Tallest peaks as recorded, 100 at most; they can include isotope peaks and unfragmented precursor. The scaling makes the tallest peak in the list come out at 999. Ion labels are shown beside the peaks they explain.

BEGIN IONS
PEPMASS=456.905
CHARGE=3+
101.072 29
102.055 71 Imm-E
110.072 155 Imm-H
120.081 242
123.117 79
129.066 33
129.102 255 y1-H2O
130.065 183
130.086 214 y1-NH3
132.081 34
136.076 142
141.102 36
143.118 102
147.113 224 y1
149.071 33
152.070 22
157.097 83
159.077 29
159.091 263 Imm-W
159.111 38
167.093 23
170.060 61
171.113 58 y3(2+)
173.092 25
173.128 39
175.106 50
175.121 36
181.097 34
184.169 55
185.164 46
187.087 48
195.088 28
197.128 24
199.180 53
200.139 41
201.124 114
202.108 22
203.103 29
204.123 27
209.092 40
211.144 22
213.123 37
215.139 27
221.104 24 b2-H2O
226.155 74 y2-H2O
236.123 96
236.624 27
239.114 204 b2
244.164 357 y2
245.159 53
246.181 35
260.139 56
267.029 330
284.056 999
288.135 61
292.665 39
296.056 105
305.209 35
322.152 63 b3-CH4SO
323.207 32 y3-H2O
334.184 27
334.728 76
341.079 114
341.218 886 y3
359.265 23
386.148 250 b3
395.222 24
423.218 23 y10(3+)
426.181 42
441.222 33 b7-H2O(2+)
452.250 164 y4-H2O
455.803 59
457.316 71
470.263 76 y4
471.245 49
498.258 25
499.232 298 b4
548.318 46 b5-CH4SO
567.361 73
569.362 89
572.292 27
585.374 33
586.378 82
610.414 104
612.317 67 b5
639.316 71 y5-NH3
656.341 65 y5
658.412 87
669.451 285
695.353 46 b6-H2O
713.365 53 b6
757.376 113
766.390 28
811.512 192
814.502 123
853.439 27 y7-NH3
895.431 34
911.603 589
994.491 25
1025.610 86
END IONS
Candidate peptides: {"THM(ox)LLTWEPPK": 0.99}
PTMs: oxidation on M3
Matched intensity: 40%
Bond coverage: 10 of 10
Protein: Titin isoform X1 (ttn.2, A0AC58GHF7)
Position in protein: 14309-14319
Organism: Danio rerio
Precursor neutral mass: 1367.693 Da
Stretches of unproven order: none

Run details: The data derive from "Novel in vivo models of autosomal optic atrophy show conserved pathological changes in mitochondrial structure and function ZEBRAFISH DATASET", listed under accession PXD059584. Source organism: Danio rerio. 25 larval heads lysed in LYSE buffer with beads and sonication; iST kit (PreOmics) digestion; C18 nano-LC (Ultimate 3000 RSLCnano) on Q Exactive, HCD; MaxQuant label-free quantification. The sample: material: larval heads. Protease: trypsin. Acquisition was done on Q Exactive. The peak lists were processed by MaxQuant, which moves fragments of known charge to their 1+ m/z.